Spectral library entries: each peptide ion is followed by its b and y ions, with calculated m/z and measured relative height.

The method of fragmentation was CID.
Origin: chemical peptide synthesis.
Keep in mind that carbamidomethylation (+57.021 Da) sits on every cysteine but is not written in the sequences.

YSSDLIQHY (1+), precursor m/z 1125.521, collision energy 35
productMz=319.140; I=4.0; ion=y2
productMz=447.199; I=12.0; ion=y3
productMz=453.162; I=4.0; ion=b4
productMz=560.283; I=13.0; ion=y4
productMz=566.246; I=6.0; ion=b5
productMz=673.367; I=20.0; ion=y5
productMz=679.330; I=8.0; ion=b6
productMz=788.394; I=6.0; ion=y6
productMz=807.388; I=17.0; ion=b7
productMz=875.426; I=10.0; ion=y7
productMz=944.447; I=100.0; ion=b8
productMz=962.458; I=18.0; ion=y8

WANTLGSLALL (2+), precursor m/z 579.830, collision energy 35
productMz=245.186; I=38.2; ion=y2
productMz=258.124; I=3.6; ion=b2
productMz=316.223; I=18.2; ion=y3
productMz=372.167; I=12.7; ion=b3
productMz=429.307; I=34.5; ion=y4
productMz=473.214; I=27.3; ion=b4
productMz=516.339; I=21.8; ion=y5
productMz=573.361; I=7.3; ion=y6
productMz=586.298; I=16.4; ion=b5
productMz=643.320; I=16.4; ion=b6
productMz=686.445; I=36.4; ion=y7
productMz=730.352; I=16.4; ion=b7
productMz=787.492; I=10.9; ion=y8
productMz=843.436; I=29.1; ion=b8
productMz=914.473; I=100.0; ion=b9
productMz=1027.557; I=58.2; ion=b10

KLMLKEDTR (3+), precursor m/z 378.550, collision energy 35
productMz=175.119; I=9.0; ion=y1
productMz=242.186; I=6.0; ion=b2
productMz=243.659; I=1.0; ion=b4 2+
productMz=260.622; I=3.0; ion=y4 2+
productMz=276.167; I=100.0; ion=y2
productMz=324.669; I=8.0; ion=y5 2+
productMz=372.228; I=3.0; ion=b6 2+
productMz=373.227; I=82.0; ion=b3
productMz=381.211; I=3.0; ion=y6 2+
productMz=391.194; I=12.0; ion=y3
productMz=429.741; I=55.0; ion=b7 2+
productMz=446.731; I=60.0; ion=y7 2+
productMz=486.311; I=12.0; ion=b4
productMz=503.273; I=87.0; ion=y8 2+
productMz=520.236; I=26.0; ion=y4
productMz=614.406; I=5.0; ion=b5
productMz=648.331; I=4.0; ion=y5
productMz=761.415; I=3.0; ion=y6

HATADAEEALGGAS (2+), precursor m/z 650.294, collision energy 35
productMz=291.130; I=4.0; ion=y4
productMz=404.214; I=4.0; ion=y5
productMz=448.691; I=4.0; ion=b9 2+
productMz=475.251; I=3.0; ion=y6
productMz=496.215; I=3.0; ion=b5
productMz=505.233; I=12.0; ion=b10 2+
productMz=533.744; I=10.0; ion=b11 2+
productMz=562.254; I=51.0; ion=b12 2+
productMz=567.252; I=2.0; ion=b6
productMz=597.773; I=100.0; ion=b13 2+
productMz=604.294; I=3.0; ion=y7
productMz=696.295; I=3.0; ion=b7
productMz=733.336; I=1.0; ion=y8
productMz=825.337; I=5.0; ion=b8
productMz=896.374; I=9.0; ion=b9
productMz=1009.458; I=21.0; ion=b10
productMz=1066.480; I=6.0; ion=b11
productMz=1123.501; I=4.0; ion=b12

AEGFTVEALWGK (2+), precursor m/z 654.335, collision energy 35
productMz=201.087; I=12.0; ion=b2
productMz=204.134; I=11.0; ion=y2
productMz=258.108; I=12.0; ion=b3
productMz=390.214; I=50.0; ion=y3
productMz=405.177; I=17.0; ion=b4
productMz=503.298; I=21.0; ion=y4
productMz=506.225; I=10.0; ion=b5
productMz=554.295; I=6.0; ion=y10 2+
productMz=574.335; I=28.0; ion=y5
productMz=605.293; I=18.0; ion=b6
productMz=618.817; I=5.0; ion=y11 2+
productMz=703.377; I=71.0; ion=y6
productMz=734.336; I=7.0; ion=b7
productMz=802.446; I=51.0; ion=y7
productMz=805.373; I=9.0; ion=b8
productMz=903.493; I=100.0; ion=y8
productMz=918.457; I=26.0; ion=b9
productMz=1050.562; I=11.0; ion=y9
productMz=1104.536; I=21.0; ion=b10
productMz=1107.583; I=68.0; ion=y10
productMz=1161.557; I=3.0; ion=b11

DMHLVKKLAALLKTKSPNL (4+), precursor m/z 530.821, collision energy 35
productMz=242.132; I=1.0; ion=b6 3+
productMz=247.075; I=2.0; ion=b2
productMz=330.190; I=2.0; ion=y6 2+
productMz=343.198; I=3.0; ion=y3
productMz=384.134; I=8.0; ion=b3
productMz=385.908; I=1.0; ion=y11 3+
productMz=394.237; I=4.0; ion=y7 2+
productMz=407.578; I=2.0; ion=b11 3+
productMz=423.603; I=1.0; ion=y12 3+
productMz=426.742; I=7.0; ion=b7 2+
productMz=430.230; I=6.0; ion=y4
productMz=445.272; I=3.0; ion=b12 3+
productMz=466.301; I=21.0; ion=y13 3+
productMz=483.284; I=6.0; ion=b8 2+
productMz=487.971; I=7.0; ion=b13 3+
productMz=497.218; I=12.0; ion=b4
productMz=507.321; I=3.0; ion=y9 2+
productMz=508.999; I=21.0; ion=y14 3+
productMz=518.802; I=4.0; ion=b9 2+
productMz=542.022; I=4.0; ion=y15 3+
productMz=542.840; I=2.0; ion=y10 2+
productMz=554.321; I=21.0; ion=b10 2+
productMz=558.325; I=4.0; ion=y5
productMz=564.352; I=5.0; ion=b15 3+
productMz=578.358; I=13.0; ion=y11 2+
productMz=579.717; I=15.0; ion=y16 3+
productMz=593.362; I=6.0; ion=b16 3+
productMz=596.286; I=22.0; ion=b5
productMz=610.863; I=15.0; ion=b11 2+
productMz=625.713; I=100.0; ion=b17 3+
productMz=634.900; I=26.0; ion=y12 2+
productMz=659.372; I=25.0; ion=y6
productMz=663.727; I=20.0; ion=b18 3+
productMz=667.405; I=27.0; ion=b12 2+
productMz=698.948; I=12.0; ion=y13 2+
productMz=724.381; I=5.0; ion=b6
productMz=731.452; I=8.0; ion=b13 2+
productMz=762.995; I=2.0; ion=y14 2+
productMz=787.467; I=7.0; ion=y7
productMz=812.530; I=3.0; ion=y15 2+
productMz=846.024; I=1.0; ion=b15 2+
productMz=889.540; I=1.0; ion=b16 2+

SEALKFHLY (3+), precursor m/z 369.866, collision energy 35
productMz=182.081; I=8.0; ion=y1
productMz=217.082; I=23.0; ion=b2
productMz=288.119; I=3.0; ion=b3
productMz=290.150; I=1.0; ion=y4 2+
productMz=295.165; I=4.0; ion=y2
productMz=354.197; I=2.0; ion=y5 2+
productMz=401.203; I=2.0; ion=b4
productMz=407.216; I=6.0; ion=b7 2+
productMz=410.739; I=5.0; ion=y6 2+
productMz=446.258; I=100.0; ion=y7 2+
productMz=463.758; I=7.0; ion=b8 2+
productMz=510.779; I=19.0; ion=y8 2+
productMz=579.293; I=2.0; ion=y4
productMz=707.388; I=1.0; ion=y5

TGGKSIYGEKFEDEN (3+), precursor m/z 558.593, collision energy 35
productMz=354.190; I=3.0; ion=b7 2+
productMz=377.130; I=3.0; ion=y3
productMz=382.701; I=1.0; ion=b8 2+
productMz=447.222; I=3.0; ion=b9 2+
productMz=484.204; I=2.0; ion=y8 2+
productMz=506.173; I=2.0; ion=y4
productMz=511.269; I=8.0; ion=b10 2+
productMz=544.309; I=3.0; ion=b6
productMz=584.803; I=3.0; ion=b11 2+
productMz=649.325; I=27.0; ion=b12 2+
productMz=653.241; I=3.0; ion=y5
productMz=707.372; I=17.0; ion=b7
productMz=758.352; I=3.0; ion=y13 2+
productMz=764.394; I=2.0; ion=b8
productMz=771.360; I=100.0; ion=b14 2+
productMz=781.336; I=1.0; ion=y6
productMz=893.436; I=3.0; ion=b9

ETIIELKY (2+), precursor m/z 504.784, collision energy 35
productMz=182.081; I=100.0; ion=y1
productMz=231.098; I=5.9; ion=b2
productMz=276.655; I=5.9; ion=y4 2+
productMz=310.176; I=54.9; ion=y2
productMz=333.197; I=2.0; ion=y5 2+
productMz=344.182; I=15.7; ion=b3
productMz=389.739; I=9.8; ion=y6 2+
productMz=414.247; I=33.3; ion=b7 2+
productMz=423.260; I=52.9; ion=y3
productMz=440.263; I=17.7; ion=y7 2+
productMz=457.266; I=5.9; ion=b4
productMz=552.303; I=78.4; ion=y4
productMz=586.308; I=9.8; ion=b5
productMz=665.387; I=49.0; ion=y5
productMz=699.392; I=29.4; ion=b6
productMz=778.471; I=9.8; ion=y6
productMz=827.487; I=98.0; ion=b7

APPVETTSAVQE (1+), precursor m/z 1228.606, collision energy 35
productMz=494.261; I=2.0; ion=b5
productMz=595.309; I=3.0; ion=b6
productMz=634.304; I=2.0; ion=y6
productMz=696.356; I=6.0; ion=b7
productMz=735.352; I=4.0; ion=y7
productMz=783.388; I=11.0; ion=b8
productMz=854.425; I=39.0; ion=b9
productMz=864.395; I=4.0; ion=y8
productMz=953.494; I=100.0; ion=b10
productMz=1060.516; I=5.0; ion=y10
productMz=1081.552; I=40.0; ion=b11
productMz=1157.568; I=3.0; ion=y11